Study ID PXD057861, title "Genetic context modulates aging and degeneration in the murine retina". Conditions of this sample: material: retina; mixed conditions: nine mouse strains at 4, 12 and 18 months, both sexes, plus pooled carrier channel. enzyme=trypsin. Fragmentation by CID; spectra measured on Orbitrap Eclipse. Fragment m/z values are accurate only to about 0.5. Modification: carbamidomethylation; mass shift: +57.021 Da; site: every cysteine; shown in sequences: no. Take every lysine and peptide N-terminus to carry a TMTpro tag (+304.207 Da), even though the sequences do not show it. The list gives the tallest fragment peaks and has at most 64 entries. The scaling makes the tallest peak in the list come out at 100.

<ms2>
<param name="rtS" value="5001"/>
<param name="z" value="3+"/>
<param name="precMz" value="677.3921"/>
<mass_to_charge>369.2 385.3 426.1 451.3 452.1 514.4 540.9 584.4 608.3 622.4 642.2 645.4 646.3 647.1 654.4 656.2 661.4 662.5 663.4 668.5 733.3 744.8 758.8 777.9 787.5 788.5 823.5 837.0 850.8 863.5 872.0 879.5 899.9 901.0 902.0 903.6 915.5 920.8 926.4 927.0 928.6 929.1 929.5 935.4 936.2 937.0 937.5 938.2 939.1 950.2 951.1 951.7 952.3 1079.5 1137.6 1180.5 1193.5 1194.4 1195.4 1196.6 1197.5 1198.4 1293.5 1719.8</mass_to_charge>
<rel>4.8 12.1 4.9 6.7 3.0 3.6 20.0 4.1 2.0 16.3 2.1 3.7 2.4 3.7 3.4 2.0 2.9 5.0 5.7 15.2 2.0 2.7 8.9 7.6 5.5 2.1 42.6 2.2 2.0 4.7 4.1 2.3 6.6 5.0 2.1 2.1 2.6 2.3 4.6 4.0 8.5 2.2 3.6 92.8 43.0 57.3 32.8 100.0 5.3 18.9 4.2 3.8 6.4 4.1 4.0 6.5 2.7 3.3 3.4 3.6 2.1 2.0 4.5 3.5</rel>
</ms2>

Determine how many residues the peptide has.
11 amino acid residues.

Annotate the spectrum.
385.3 is y3+, 514.4 is y4+, 622.4 is b5++, 758.8 is b7++, 787.5 is y6+, 788.5 is y6+ 13C, 823.5 is b8++, 872.0 is b9++, 928.6 is b10++, 950.2 is y7+, 951.1 is y7+ 13C, 951.7 is b3+, 1079.5 is y8+, 1180.5 is y9+, 1293.5 is y10+

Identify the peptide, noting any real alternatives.
KITEYLCEPLR
Estimated probability: 99%

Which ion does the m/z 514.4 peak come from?
The peak at m/z 514.4 belongs to y4+, i.e. the last 4 residues (EPLR), charge 1+.